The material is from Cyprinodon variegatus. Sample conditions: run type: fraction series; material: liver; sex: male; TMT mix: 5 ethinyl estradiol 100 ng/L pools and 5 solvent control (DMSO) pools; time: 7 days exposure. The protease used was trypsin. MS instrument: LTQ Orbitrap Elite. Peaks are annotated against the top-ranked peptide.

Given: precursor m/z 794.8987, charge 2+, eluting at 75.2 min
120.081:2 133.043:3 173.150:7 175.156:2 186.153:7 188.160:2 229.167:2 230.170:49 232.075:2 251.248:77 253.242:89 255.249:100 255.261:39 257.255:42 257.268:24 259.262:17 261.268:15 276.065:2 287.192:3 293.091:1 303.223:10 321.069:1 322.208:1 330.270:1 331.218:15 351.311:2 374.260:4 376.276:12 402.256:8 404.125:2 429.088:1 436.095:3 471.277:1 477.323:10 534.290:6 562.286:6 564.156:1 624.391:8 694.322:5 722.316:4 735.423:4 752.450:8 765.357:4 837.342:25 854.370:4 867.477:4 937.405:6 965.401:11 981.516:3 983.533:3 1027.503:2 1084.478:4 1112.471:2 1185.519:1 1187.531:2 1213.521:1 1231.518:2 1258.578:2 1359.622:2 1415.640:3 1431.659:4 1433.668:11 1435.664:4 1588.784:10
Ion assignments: y1 +K(+229.16) = 376.276 | y2 +T = 477.323 | y3 +F = 624.391 | y4 +Q = 752.450 | y5 +D = 867.477 | y6 +C(+57.02) = 1027.503 | y7 +C(+57.02) = 1187.531 | y8 +A = 1258.578 | b1 +(+229.16)-T = 331.218 | b2 +A = 402.256 | b3 +C(+57.02) = 562.286 | b4 +C(+57.02) = 722.316 | b5 +D = 837.342 | b6 +Q = 965.401 | b7 +F = 1112.471 | b8 +T = 1213.521 | y4-NH3 = 735.423 | a1 = 303.223 | a2 = 374.260 | a3 = 534.290 | a4 = 694.322 | a6 = 937.405 | a7 = 1084.478 | a8 = 1185.519 | p = 1588.784 | C(+57.02)DQ internal = 404.125 | C(+57.02)C(+57.02)D internal = 436.095 | C(+57.02)C(+57.02)DQ internal = 564.156 | F immonium = 120.081 | C(cam) immonium = 133.043 | cleaved tag = 230.170
ID: (+229.16)-TAC(+57.02)C(+57.02)DQFTK(+229.16) 99%
Mods: a TMT 6/10/11-plex tag on the N-terminus, carbamidomethylation on C3, carbamidomethylation on C4 and a TMT 6/10/11-plex tag on K9
Theoretical neutral mass: 1587.7791 Da
Matched intensity: 33%
Bonds covered: 8 of 8
Protein: Xanthine dehydrogenase/oxidase (A0A3Q2CXN6)
Residues: 1321-1329
Protein's organism: Cyprinodon variegatus
Precursor neutral mass: 1587.783 Da
Residues whose order the peaks leave open: none